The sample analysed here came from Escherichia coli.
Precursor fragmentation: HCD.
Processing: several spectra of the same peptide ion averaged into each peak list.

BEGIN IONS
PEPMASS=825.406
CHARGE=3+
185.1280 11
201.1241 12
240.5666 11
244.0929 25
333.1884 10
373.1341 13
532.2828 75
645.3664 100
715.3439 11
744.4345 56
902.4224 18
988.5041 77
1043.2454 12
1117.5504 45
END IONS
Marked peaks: y3 +ASR 333.1884, y5 +AQ 532.2828, y6 +I 645.3664, y7 +V 744.4345, y9 +N[Deamidated]E 988.5041, y10 +E 1117.5504, b2 +LA 185.1280, b8 902.4224, internal-NE 244.0929, internal-NEE 373.1341
Possible peptides: {"LASTEWVDIVNEEN[Deamidated]EVIAQASR": "very likely, 90%"}
PTMs: deamidation on N14 | Monoisotopic mass: 2473.1973 Da | Bonds covered: 8 of 21 | Order taken from the database: L1-A2, S3-D8, I9-E12, N14-E15, A18-Q19, A20-R22